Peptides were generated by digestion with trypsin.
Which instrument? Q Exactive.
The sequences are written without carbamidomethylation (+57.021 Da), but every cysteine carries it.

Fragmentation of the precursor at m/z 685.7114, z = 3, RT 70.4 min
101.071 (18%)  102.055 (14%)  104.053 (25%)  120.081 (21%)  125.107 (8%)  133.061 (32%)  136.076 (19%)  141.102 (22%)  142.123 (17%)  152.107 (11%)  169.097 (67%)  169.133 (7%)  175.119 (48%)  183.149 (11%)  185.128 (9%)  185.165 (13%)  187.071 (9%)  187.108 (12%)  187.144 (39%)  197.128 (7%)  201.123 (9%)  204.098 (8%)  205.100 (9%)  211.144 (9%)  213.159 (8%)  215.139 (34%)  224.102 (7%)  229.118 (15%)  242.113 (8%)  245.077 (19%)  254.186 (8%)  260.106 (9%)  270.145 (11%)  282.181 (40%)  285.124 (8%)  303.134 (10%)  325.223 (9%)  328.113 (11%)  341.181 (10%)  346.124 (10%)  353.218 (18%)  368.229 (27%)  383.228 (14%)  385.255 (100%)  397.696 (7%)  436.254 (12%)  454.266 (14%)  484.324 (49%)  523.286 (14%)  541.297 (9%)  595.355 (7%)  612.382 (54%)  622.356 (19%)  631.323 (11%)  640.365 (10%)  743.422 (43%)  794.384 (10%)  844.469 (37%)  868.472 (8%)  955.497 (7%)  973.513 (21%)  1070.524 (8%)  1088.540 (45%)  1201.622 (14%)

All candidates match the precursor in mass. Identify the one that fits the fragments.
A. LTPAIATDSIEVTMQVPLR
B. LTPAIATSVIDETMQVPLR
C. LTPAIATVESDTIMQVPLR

B - LTPAIATSVIDETMQVPLR. Match counts for b and y ions: 8 for A, 11 for B and 7 for C.

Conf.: 0.95
Identified fragments:
| m/z | ion |
|---|---|
| 101.071 | Imm-Q |
| 102.055 | Imm-E |
| 104.053 | Imm-M |
| 141.102 | internal PA-28 |
| 169.097 | internal PA |
| 175.119 | y1 |
| 183.149 | internal PL-28 |
| 185.128 | internal AI |
| 185.165 | internal VI-28 |
| 187.108 | internal SV |
| 187.144 | a2 |
| 197.128 | b2-18 |
| 201.123 | internal ID-28 |
| 211.144 | internal PL |
| 213.159 | internal VI |
| 215.139 | b2 |
| 229.118 | internal ID |
| 245.077 | internal DE |
| 260.106 | internal MQ |
| 270.145 | internal TPA |
| 282.181 | internal PAI |
| 328.113 | internal DET-18 |
| 346.124 | internal DET |
| 353.218 | internal PAIA |
| 368.229 | y3-17 |
| 383.228 | b4 |
| 385.255 | y3 |
| 454.266 | internal PAIAT |
| 484.324 | y4 |
| 541.297 | internal PAIATS |
| 595.355 | y5-17 |
| 612.382 | y5 |
| 743.422 | y6 |
| 844.469 | y7 |
| 955.497 | y8-18 |
| 973.513 | y8 |
| 1070.524 | y9-18 |
| 1088.540 | y9 |
| 1201.622 | y10 |